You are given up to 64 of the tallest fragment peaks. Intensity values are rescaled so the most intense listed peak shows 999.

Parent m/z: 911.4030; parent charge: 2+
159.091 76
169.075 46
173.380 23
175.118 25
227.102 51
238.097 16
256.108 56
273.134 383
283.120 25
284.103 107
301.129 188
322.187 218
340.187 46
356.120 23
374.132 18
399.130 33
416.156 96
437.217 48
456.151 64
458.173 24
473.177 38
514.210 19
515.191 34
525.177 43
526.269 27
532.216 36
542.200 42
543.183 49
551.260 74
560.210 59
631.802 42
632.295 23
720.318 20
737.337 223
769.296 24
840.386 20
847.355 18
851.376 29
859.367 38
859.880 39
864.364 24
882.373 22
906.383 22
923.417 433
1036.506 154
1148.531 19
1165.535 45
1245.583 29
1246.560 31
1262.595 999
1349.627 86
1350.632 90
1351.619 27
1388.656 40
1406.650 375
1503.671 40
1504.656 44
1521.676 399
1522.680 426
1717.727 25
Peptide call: NWDGSPEIWWNDFR [99%]
Formula: C85H108N22O24; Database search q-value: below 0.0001; Protein: Carbohydrate acetyl esterase/feruloyl esterase (axe1-6A, A0A0D8FSW6); Observed mass: 1820.791 Da; Order not fixed by the main ion series: N1-W2
Marked peaks:
- 159.091: immonium W
- 175.118: y1
- 227.102: internal-PE
- 273.134: a2
- 283.120: b2-H2O
- 284.103: b2-NH3
- 301.129: b2
- 322.187: y2
- 340.187: internal-PEI
- 399.130: b3-NH3
- 416.156: b3
- 437.217: y3
- 456.151: b4-NH3
- 473.177: b4
- 526.269: internal-PEIW
- 532.216: a5
- 542.200: b5-H2O
- 543.183: b5-NH3
- 551.260: y4
- 560.210: b5
- 631.802: y9++
- 737.337: y5
- 906.383: y6-NH3
- 923.417: y6
- 1036.506: y7
- 1165.535: y8
- 1262.595: y9
- 1349.627: y10
- 1350.632: y10 M+1
- 1406.650: y11
- 1503.671: y12-H2O
- 1504.656: y12-NH3
- 1521.676: y12
- 1522.680: y12 M+1

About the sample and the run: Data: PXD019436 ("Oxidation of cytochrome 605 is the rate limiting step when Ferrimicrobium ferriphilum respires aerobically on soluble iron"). Biological source: Ferrimicrobium acidiphilum DSM 19497. Proteins were cut into peptides with trypsin. Fragmentation by HCD; spectra measured on Orbitrap Fusion.